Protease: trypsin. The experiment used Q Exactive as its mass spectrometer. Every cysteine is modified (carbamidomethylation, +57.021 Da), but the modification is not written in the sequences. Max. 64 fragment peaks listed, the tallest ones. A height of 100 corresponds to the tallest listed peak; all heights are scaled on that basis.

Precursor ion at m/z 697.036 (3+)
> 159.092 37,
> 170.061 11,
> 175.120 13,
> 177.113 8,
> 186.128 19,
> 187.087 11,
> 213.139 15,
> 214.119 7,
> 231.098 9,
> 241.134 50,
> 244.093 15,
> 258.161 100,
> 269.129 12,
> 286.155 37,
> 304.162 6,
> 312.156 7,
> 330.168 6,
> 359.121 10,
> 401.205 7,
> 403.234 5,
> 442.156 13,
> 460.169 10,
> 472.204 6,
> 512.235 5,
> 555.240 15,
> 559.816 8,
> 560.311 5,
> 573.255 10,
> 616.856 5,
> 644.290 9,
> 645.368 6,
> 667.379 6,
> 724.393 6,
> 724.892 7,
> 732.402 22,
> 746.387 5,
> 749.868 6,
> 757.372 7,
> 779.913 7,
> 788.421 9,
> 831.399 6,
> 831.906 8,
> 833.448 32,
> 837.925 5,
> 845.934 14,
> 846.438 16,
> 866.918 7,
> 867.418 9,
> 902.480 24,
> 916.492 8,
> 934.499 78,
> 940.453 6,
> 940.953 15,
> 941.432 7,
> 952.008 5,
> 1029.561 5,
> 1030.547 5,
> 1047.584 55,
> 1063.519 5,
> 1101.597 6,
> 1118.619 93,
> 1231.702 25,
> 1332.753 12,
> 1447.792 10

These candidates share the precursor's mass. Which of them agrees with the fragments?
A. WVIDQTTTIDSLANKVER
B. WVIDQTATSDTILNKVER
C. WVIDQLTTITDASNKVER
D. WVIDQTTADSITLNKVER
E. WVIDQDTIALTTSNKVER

E

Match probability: 99%
Peak annotations: immonium W 159.092, y1 175.120, internal DQ 244.093, a2 258.161, b2 286.155, y2 304.162, internal DTI-18 312.156, internal DTI 330.168, internal DQD 359.121, internal DTIA 401.205, y3 403.234, internal DQDT 460.169, internal IDQD 472.204, y10(2+) 559.816, y5 645.368, y13(2+) 724.393, y13(2+)+i 724.892, y6 732.402, y14-17(2+) 779.913, y14(2+) 788.421, y7 833.448, y15(2+) 845.934, y15(2+)+i 846.438, y16(2+) 902.480, y8-18 916.492, y8 934.499, y17(2+) 952.008, y9-18 1029.561, y9-17 1030.547, y9 1047.584, y10-17 1101.597, y10 1118.619, y11 1231.702, y12 1332.753, y13 1447.792